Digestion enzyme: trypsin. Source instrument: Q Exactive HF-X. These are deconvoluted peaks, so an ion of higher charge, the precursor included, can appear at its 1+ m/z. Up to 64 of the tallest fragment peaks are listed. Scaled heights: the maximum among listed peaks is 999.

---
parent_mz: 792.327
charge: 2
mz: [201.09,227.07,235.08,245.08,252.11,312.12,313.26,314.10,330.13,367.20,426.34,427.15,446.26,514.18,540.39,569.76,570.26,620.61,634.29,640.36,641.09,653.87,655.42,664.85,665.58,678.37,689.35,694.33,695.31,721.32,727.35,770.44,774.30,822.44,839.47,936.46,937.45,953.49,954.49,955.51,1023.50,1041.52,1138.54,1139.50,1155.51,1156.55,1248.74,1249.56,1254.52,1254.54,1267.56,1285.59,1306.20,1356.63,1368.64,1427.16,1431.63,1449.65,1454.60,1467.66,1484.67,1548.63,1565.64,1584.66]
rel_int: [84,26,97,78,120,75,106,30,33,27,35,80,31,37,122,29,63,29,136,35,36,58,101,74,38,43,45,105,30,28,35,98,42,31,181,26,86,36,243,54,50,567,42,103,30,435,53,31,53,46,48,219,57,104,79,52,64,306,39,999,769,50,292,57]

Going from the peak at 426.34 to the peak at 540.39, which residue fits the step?
The residue matching the gap of 114.05 is asparagine (N), residue mass 114.04.

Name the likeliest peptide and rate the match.
EAEDSDS(+79.97)DDNIK(+4.03)R(+6.02) - almost certain, 99%

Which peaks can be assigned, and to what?
b(2) = 201.09 | b(3)-H2O = 312.12 | y(2) = 313.26 | b(3) = 330.13 | y(3) = 426.34 | b(4)-H2O = 427.15 | b(5)-H2O = 514.18 | y(4) = 540.39 | y(9)++ = 570.26 | y(5) = 655.42 | y(6) = 770.44 | y(7)-H3PO4 = 839.47 | y(7) = 937.45 | y(8)-H3PO4 = 954.49 | y(9)-H3PO4 = 1041.52 | y(9) = 1139.50 | y(10)-H3PO4 = 1156.55 | y(10) = 1254.52 | y(11)-H3PO4 = 1285.59 | y(12)-H3PO4 = 1356.63 | y(12) = 1454.60